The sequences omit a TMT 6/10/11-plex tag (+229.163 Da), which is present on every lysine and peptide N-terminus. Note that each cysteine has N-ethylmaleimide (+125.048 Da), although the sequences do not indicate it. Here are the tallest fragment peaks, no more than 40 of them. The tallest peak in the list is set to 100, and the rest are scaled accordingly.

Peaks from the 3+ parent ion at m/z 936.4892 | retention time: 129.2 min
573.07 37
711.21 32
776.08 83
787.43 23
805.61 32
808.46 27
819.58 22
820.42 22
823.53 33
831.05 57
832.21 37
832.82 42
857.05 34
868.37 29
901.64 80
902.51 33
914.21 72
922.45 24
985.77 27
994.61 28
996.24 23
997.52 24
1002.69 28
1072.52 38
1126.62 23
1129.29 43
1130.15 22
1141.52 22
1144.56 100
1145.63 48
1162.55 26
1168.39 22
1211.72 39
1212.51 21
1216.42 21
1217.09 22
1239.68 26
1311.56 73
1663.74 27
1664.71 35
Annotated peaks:
* 1144.56 = y8+
* 776.08 = b10++
* 1145.63 = y8+ 13C
* 832.82 = b11++
* 573.07 = y8++
* 1664.71 = b11+ 13C
* 711.21 = b9++
* 1663.74 = b11+
* 1239.68 = y9-H2O+
* 1126.62 = y8-H2O+
* 819.58 = y5+
* 1216.42 = b18++
Putative peptide: SYEYPEYFLEIPDLDNTIK (60%)
Precursor neutral mass: 2806.446 Da

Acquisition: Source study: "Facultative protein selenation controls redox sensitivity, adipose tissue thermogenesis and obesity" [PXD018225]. The sample was sourced from Mus musculus. Digestion: trypsin. Data were collected with CID fragmentation on LTQ Orbitrap Velos. Expect fragment mass errors of up to 0.5 m/z.